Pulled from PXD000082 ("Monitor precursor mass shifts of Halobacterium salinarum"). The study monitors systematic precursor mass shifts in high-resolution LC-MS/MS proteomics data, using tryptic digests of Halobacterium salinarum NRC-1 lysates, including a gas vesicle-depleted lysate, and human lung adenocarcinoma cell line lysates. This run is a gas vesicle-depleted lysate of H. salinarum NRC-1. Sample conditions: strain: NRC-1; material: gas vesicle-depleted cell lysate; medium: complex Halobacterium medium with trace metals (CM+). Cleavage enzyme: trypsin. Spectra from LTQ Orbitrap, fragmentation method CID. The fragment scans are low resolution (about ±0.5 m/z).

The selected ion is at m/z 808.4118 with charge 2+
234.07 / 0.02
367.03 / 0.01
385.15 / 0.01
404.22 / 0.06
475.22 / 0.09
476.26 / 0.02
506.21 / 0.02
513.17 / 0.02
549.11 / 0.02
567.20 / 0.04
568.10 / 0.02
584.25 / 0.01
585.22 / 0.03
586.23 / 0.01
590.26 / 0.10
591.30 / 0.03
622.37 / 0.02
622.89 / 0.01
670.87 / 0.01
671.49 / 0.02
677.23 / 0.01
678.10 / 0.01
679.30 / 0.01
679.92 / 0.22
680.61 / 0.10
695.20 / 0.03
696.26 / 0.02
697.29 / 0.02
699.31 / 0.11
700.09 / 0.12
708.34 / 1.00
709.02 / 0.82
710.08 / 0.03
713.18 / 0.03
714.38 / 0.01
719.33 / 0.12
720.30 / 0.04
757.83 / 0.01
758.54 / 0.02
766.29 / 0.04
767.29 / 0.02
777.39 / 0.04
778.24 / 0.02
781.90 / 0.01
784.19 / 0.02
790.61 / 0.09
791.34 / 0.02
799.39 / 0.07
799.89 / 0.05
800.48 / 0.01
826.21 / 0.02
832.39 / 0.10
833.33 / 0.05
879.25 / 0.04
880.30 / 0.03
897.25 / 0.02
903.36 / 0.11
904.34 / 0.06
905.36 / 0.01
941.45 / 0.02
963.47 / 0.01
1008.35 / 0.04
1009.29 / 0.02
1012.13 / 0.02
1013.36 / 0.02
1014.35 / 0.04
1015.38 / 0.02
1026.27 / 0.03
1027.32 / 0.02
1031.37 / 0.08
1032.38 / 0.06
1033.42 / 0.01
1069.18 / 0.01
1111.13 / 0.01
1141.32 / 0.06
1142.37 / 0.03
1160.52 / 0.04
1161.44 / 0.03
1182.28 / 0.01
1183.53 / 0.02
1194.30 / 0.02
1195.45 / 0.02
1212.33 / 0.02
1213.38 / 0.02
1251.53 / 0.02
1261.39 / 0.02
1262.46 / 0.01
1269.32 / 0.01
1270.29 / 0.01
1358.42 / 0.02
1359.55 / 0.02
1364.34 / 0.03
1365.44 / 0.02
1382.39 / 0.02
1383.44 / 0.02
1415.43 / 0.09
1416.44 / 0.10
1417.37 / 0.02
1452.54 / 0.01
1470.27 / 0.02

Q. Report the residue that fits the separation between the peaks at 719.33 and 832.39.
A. The residue matching the gap of 113.06 is leucine or isoleucine (L/I), residue mass 113.08.

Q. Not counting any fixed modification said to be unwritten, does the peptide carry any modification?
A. None to report.

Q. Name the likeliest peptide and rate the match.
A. TVGPTEQALEDAGLSK
Probability correct: 99%
Lower-ranked matches: none in contention

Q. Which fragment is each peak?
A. 234.07 (y2); 404.22 (y4); 475.22 (y5); 476.26 (y5 13C); 567.20 (b6-H2O); 568.10 (b6-H2O 13C); 585.22 (b6); 586.23 (b6 13C); 590.26 (y6); 591.30 (y6 13C); 679.92 (y13(2+)); 695.20 (b7-H2O); 699.31 (y14-H2O(2+)); 708.34 (y14(2+)); 713.18 (b7); 714.38 (b7 13C); 719.33 (y7); 720.30 (y7 13C); 766.29 (b8-H2O); 784.19 (b8); 799.39 (prec-H2O(2+)); 832.39 (y8); 833.33 (y8 13C); 903.36 (y9); 904.34 (y9 13C); 1008.35 (b10-H2O); 1009.29 (b10-H2O 13C); 1014.35 (y10-NH3); 1015.38 (y10-NH3 13C); 1031.37 (y10); 1160.52 (y11); 1161.44 (y11 13C)

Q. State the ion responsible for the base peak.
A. Peak m/z 708.34 -> y14(2+): the last 14 residues (GPTEQALEDAGLSK), charge 2+.

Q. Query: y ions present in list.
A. y2, y4, y5, y6, y7, y8, y9, y10, y11, y13 and y14.

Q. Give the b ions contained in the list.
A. b6, b7 and b8.